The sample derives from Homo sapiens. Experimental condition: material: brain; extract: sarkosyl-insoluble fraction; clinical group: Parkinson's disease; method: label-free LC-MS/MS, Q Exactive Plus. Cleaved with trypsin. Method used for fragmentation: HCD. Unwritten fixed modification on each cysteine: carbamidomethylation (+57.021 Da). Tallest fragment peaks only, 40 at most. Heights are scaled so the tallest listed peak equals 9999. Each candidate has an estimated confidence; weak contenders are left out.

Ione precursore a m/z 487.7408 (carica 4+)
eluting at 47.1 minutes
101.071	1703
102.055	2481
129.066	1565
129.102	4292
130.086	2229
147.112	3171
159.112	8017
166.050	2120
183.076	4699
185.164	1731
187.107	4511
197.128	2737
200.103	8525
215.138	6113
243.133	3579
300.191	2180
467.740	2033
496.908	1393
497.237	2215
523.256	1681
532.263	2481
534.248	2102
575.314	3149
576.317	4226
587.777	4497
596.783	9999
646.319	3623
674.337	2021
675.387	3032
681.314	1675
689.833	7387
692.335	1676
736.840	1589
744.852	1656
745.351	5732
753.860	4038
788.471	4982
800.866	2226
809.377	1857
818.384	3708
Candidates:
1. AQLEQSVEENKERMEK, 0.99
Calculated monoisotopic mass: 1946.9368 Da
Intensity explained: 73%
Cleavages seen: 10 of 15
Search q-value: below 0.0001
Protein match: Neurabin-2 (PPP1R9B, Q96SB3)
Organism: Homo sapiens
Neutral mass: 1946.934 Da
Order taken from the database: A1-Q2, N10-K11, E12-E15
Assignments: 147.112 is y1, 692.335 is y5, 467.740 is y7^2, 532.263 is y8^2, 596.783 is y9^2, 646.319 is y10^2, 689.833 is y11^2, 753.860 is y12^2, 818.384 is y13^2, 200.103 is b2, 129.102 is y1-H2O, 130.086 is y1-NH3, 523.256 is y8-H2O^2, 587.777 is y9-H2O^2, 681.314 is y11-NH3^2, 744.852 is y12-H2O^2, 745.351 is y12-NH3^2, 809.377 is y13-H2O^2, 183.076 is b2-NH3, 159.112 is internal SV-CO, 187.107 is internal SV, 215.138 is internal LE-CO, 243.133 is internal LE, 101.071 is imm(Q), 102.055 is imm(E)